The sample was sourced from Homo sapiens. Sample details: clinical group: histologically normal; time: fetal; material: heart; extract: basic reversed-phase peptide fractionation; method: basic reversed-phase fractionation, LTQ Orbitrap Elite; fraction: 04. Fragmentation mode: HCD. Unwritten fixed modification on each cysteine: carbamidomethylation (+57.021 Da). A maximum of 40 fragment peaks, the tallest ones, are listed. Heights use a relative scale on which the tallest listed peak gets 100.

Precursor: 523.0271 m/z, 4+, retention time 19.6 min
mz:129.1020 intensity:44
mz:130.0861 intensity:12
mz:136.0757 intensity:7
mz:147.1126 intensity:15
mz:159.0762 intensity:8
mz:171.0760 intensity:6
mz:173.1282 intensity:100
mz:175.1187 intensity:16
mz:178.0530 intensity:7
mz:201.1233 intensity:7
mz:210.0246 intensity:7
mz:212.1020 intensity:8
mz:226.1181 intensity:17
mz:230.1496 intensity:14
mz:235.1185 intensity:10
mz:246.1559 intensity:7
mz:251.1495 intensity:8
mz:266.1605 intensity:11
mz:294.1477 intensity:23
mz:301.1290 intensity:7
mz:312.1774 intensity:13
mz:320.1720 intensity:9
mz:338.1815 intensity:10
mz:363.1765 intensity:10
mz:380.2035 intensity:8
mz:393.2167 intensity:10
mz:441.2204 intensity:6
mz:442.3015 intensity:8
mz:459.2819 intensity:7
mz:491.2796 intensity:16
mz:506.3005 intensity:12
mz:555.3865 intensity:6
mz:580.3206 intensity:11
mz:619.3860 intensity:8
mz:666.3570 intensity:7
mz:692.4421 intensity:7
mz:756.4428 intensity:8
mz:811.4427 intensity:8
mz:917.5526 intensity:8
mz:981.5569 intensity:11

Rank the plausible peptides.
1. SIHKNPNTSEPQHLLVM(+15.99)K (prob. 99%)

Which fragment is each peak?
  129.1020 y1-H2O
  130.0861 y1-NH3
  147.1126 y1
  173.1282 a2
  201.1233 b2
  212.1020 int(NP)
  226.1181 int(PQ)
  230.1496 y2-CH4SO
  251.1495 int(IH)
  266.1605 int(HK)
  294.1477 y2
  320.1720 b3-H2O
  338.1815 b3
  363.1765 int(PQH)
  380.2035 int(HKN)
  393.2167 y3
  442.3015 y4-CH4SO
  459.2819 y8-CH4SO²⁺
  491.2796 y8²⁺
  506.3005 y4
  555.3865 y5-CH4SO
  580.3206 b5
  619.3860 y5
  692.4421 y6-CH4SO
  756.4428 y6
  917.5526 y8-CH4SO
  981.5569 y8

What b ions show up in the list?
b2, b3 and b5.